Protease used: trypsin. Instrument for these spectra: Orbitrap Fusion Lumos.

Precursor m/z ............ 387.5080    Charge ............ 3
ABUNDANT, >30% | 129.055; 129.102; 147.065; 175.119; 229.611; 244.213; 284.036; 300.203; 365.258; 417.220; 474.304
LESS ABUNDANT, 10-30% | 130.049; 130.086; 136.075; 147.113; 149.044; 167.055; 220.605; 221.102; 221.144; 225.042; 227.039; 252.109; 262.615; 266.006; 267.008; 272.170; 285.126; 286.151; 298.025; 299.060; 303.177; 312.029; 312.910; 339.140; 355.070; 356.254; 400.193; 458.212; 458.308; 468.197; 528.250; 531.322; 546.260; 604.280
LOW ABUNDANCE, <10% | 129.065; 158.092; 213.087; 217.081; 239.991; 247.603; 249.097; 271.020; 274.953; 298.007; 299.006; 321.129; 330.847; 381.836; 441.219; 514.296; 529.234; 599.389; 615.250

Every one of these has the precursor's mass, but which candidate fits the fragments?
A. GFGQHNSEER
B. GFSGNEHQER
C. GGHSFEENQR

It is C, GGHSFEENQR. Tally of matched b and y ions: 1 for A, 1 for B and 7 for C.

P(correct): 0.99
Fragment ions:
- 158.092: y1-17
- 175.119: y1
- 252.109: b3
- 286.151: y2-17
- 303.177: y2
- 321.129: b4-18
- 339.140: b4
- 381.836: prec-17(3+)
- 400.193: y3-17
- 417.220: y3
- 468.197: b5-18
- 528.250: y4-18
- 529.234: y4-17
- 546.260: y4
- 615.250: b6